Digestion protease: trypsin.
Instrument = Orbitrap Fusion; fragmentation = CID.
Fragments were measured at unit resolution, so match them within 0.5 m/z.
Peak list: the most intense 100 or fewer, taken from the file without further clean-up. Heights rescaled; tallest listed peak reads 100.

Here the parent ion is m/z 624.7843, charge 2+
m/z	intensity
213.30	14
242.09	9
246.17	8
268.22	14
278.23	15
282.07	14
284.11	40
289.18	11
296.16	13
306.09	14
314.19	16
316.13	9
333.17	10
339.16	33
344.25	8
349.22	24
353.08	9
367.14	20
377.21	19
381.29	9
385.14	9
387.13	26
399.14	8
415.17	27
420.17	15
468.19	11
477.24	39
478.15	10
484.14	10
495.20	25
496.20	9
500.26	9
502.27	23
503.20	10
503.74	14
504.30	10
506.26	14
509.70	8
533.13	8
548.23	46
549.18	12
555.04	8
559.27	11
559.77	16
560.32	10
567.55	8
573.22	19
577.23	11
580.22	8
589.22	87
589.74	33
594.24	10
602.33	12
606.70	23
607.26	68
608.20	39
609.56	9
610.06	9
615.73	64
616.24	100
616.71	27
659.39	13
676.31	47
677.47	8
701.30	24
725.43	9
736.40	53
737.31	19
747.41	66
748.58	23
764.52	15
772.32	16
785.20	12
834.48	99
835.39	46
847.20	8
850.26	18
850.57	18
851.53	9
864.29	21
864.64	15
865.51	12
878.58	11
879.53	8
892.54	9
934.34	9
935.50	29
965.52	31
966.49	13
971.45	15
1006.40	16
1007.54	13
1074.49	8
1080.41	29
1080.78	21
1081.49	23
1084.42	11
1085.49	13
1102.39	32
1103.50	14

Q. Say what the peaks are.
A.
616.24,precursor-H2O++
834.48,y9
589.22,y12++
747.41,y8
676.31,y7
835.39,y9 13C
548.23,y6
284.11,b3
477.24,y5
339.16,y7++
1102.39,b12
965.52,y10
1080.41,y11
415.17,b4
387.13,a4
349.22,y3
701.30,b7
748.58,y8 13C
502.27,b5
573.22,b6
772.32,b8
420.17,y4
278.23,y2
971.45,b11
1103.50,b12 13C
966.49,y10 13C
549.18,y6 13C
1084.42,b12-H2O
478.15,y5 13C
503.20,b5 13C
484.14,b5-H2O
677.47,y7 13C
1074.49,a12

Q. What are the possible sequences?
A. APDMSAQAGAAMK
Certainty: 0.99

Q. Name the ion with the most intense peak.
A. For m/z 616.24, the assignment is precursor-H2O++: the whole peptide after loss of water.

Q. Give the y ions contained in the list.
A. y2, y3, y4, y5, y6, y7, y8, y9, y10, y11 and y12.

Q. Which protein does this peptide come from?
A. LOV domain-containing protein (AB1Y20_009768, A0AB34K2J2), residues 2075 to 2087.

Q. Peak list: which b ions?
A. b3, b4, b5, b6, b7, b8, b11 and b12.